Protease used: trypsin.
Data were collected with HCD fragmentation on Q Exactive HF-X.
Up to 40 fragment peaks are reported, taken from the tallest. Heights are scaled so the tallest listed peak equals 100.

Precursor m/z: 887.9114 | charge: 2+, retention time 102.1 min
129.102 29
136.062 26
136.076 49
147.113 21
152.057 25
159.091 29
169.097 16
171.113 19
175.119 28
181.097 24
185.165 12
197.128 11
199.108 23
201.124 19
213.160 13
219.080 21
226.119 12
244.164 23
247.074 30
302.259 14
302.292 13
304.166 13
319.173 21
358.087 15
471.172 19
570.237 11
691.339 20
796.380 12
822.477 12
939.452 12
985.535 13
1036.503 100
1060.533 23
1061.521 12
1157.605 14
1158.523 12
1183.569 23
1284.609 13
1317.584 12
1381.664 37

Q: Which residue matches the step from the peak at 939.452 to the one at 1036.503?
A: Gap: 97.051 | Match: proline (P) | Residue mass: 97.053

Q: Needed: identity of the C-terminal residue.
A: Arginine, i.e. R.

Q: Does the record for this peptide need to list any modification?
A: No modification to report.

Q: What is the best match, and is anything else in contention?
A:
  DMFPTFPTSLFGDGSR [very high]

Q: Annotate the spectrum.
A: 175.119 (y1 +R), 319.173 (y3 +GS), 939.452 (y9), 1036.503 (y10 +P), 1183.569 (y11 +F), 1381.664 (y13 +PT), 691.339 (y13^2), 247.074 (b2 +DM), 1284.609 (b11), 219.080 (a2)